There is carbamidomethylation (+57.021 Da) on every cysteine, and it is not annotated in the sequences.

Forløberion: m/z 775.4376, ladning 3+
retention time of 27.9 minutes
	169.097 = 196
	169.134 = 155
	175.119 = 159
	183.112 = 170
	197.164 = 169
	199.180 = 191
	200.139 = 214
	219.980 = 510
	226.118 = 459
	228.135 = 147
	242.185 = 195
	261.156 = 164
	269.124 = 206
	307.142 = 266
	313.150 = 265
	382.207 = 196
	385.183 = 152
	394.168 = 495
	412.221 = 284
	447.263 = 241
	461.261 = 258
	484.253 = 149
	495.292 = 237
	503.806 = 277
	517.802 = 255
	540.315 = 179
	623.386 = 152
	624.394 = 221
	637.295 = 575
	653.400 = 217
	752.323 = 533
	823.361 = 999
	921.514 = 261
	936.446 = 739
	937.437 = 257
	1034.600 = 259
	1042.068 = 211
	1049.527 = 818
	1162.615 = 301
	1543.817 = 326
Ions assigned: 307.142 is y2 | 394.168 is y3 | 637.295 is y6 | 752.323 is y7 | 823.361 is y8 | 936.446 is y9 | 1049.527 is y10 | 1162.615 is y11 | 1543.817 is y15 | 1042.068 is y20²⁺ | 242.185 is b2 | 653.400 is b6 | 200.139 is NI-CO internal | 226.118 is PQ internal | 228.135 is NI internal | 269.124 is PGN internal | 313.150 is PQS internal | 382.207 is PGNI internal | 412.221 is PQSV internal | 495.292 is PGNII internal | 540.315 is PQSVK internal
Assignment: KLPQSVKPGNIILIADGSVSCK
Est. probability: 99%
Modified residues: only the fixed ones
Share of listed intensity explained: 65%
Backbone bonds with an ion: 11 of 21
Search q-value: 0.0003
Protein match: Pyruvate kinase (PF3D7_0626800, C6KTA4)
Neutral mass: 2323.291 Da
Residues the ladder does not order: K1-L2, P3-V6, P8-I11, G17-V19, C21-K22

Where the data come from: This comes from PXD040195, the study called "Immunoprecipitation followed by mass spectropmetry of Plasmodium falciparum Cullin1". Source organism: Plasmodium falciparum 3D7. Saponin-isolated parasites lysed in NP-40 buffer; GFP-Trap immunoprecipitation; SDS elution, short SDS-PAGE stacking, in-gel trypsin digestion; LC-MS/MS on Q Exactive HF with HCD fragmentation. The sample: material: parasite lysate (asexual erythrocytic stages); genotype: GFP-expressing control; treatment: GFP-Trap immunoprecipitation; time: asynchronous culture; medium: RPMI 1640-albumax with human erythrocytes; extract: GFP-Trap eluate, in-gel tryptic digest. Peptides were produced with trypsin as the protease. The spectra come from Q Exactive HF, and fragmentation was by HCD.